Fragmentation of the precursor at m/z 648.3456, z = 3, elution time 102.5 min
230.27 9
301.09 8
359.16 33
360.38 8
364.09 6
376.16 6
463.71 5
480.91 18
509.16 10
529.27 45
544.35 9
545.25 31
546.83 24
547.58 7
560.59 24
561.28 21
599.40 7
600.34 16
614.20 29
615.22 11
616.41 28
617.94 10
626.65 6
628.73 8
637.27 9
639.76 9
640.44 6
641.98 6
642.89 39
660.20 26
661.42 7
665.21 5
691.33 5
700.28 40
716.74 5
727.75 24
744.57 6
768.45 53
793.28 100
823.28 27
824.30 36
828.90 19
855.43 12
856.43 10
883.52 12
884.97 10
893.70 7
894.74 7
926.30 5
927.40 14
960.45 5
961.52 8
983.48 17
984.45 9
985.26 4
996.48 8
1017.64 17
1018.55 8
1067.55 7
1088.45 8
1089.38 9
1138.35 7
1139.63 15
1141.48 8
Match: [TMT6plex]-AEALLQAGHYDADAIR (0.99)
Modifications: a TMT 6/10/11-plex tag on the N-terminus; Monoisotopic mass: 1942.0111 Da; Matched intensity: 44%; Bond coverage: 11 of 15; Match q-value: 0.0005; Protein match: Kalirin (Kalrn, A2CG49); Position in protein: 936-951; Organism: Mus musculus; Neutral mass: 1942.015 Da; Order not shown by the fragments: E2-L4, L5-Q6, A12-D13
Annotation: 301.09 [b1] | 359.16 [y3] | 480.91 [y8++] | 509.16 [y9++] | 545.25 [y5] | 561.28 [b9++] | 614.20 [b4] | 615.22 [b4 isotope] | 660.20 [y6] | 665.21 [y12++] | 700.28 [b11++] | 793.28 [b13++] | 823.28 [y7] | 828.90 [b14++] | 855.43 [b6] | 884.97 [b15++] | 960.45 [y8] | 983.48 [b8] | 984.45 [b8 isotope] | 1088.45 [y10]

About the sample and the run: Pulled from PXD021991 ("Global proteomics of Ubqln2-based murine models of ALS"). The study covers Homo sapiens and Mus musculus. Urea lysis, reduction/alkylation, methanol-chloroform precipitation, LysC/trypsin digestion, TMT10-plex labelling, basic-pH reversed-phase fractionation (12 fractions), nanoLC C18 with SPS-MS3 on an Orbitrap Fusion. Experimental condition: material: hippocampus; tmt channels: Ubqln2 knockout and wild type littermates mixed; method: TMT10-plex SPS-MS3, Orbitrap Fusion; fraction: 4. Protein cleavage by trypsin. Fragmentation: CID. Fragment tolerance: 0.5 m/z.